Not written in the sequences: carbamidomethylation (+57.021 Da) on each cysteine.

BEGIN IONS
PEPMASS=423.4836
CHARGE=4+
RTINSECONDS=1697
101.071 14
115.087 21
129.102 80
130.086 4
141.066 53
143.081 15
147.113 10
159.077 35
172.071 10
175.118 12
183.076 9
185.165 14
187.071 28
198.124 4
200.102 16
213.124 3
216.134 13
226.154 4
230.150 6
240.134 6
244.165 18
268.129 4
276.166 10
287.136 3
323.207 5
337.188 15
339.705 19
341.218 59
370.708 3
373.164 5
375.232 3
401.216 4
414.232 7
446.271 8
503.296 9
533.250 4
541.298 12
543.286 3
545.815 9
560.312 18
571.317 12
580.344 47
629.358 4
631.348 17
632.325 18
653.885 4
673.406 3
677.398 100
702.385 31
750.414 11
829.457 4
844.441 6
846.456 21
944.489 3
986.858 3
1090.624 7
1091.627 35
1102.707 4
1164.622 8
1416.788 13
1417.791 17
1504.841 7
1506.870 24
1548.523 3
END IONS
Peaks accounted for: 101.071 (imm(Q)), 129.102 (y1-H2O), 130.086 (y1-NH3), 147.113 (y1), 159.077 (a2), 187.071 (b2), 226.154 (y2-H2O), 240.134 (int(PAA)), 244.165 (y2), 287.136 (int(AQS)), 323.207 (y3-H2O), 337.188 (int(PPAA)), 341.218 (y3), 414.232 (int(KPST)), 545.815 (y11++), 580.344 (y6), 677.398 (y7), 1090.624 (y11), 1416.788 (y14-NH3), 1417.791 (y14-NH3 M+1), 1504.841 (y15)
Candidate: ADAQSKPSTKPPAAPPK, very likely, 90%
Chemical formula: C74H123N21O24
Calculated monoisotopic mass: 1689.9050 Da
Explained intensity: 50%
Backbone bonds with an ion: 7 of 16
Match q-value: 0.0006

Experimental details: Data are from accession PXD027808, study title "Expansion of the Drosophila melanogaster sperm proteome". Species: Drosophila melanogaster. Experimental condition: strain: w1118; material: sperm from seminal vesicles; time: 7 days old; medium: cornmeal medium. The proteins were cleaved with trypsin. Instrument: Q Exactive.